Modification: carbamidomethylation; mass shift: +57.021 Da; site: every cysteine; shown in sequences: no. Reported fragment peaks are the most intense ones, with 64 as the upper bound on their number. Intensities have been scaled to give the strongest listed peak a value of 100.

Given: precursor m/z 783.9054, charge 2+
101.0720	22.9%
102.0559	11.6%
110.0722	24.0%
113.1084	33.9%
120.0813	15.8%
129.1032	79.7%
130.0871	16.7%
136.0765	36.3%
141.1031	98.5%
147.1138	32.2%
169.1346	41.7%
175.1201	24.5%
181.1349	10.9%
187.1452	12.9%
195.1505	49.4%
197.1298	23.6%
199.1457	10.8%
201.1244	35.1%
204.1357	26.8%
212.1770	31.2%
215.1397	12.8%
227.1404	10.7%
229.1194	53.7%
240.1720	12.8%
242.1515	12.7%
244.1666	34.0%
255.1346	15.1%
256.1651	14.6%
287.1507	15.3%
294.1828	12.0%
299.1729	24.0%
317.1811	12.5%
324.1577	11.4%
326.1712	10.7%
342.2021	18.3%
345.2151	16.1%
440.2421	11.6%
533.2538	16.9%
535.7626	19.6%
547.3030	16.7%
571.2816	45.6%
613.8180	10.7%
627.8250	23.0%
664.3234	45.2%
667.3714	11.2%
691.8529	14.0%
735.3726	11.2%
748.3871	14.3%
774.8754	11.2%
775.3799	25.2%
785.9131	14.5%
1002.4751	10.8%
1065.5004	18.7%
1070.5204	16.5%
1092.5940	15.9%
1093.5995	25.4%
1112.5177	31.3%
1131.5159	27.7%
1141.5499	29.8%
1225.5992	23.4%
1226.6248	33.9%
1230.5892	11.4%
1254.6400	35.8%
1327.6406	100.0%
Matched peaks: 175.1201 y1 | 440.2421 y3 | 667.3714 y5 | 1112.5177 y9 | 1225.5992 y10 | 229.1194 b2 | 342.2021 b3 | 201.1244 a2 | 775.3799 p-NH3 2+ | 101.0720 immonium Q | 102.0559 immonium E | 110.0722 immonium H
Match: DLILSNEDNLHQR
Conf.: fairly high, 90%
Elemental formula: C65H107N21O24 | Theoretical neutral mass: 1565.7798 Da | Mass error: +10.5 ppm | Explained intensity: 18% | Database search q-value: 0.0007 | Protein: Inner nuclear membrane protein SRC1 (CAALFM_C602930WA, A0A1D8PQ22) | Species: Candida albicans | Measured neutral mass: 1565.796 Da | Order not shown by the fragments: D1-L2, S5-D8, N9-L10, H11-Q12

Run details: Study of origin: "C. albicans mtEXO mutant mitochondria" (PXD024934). Sample from Candida albicans. Recorded for this sample: material: isolated mitochondria; extract: FASP trypsin digest. Proteolysis: trypsin. Fragmentation: HCD; instrument: LTQ Orbitrap Elite.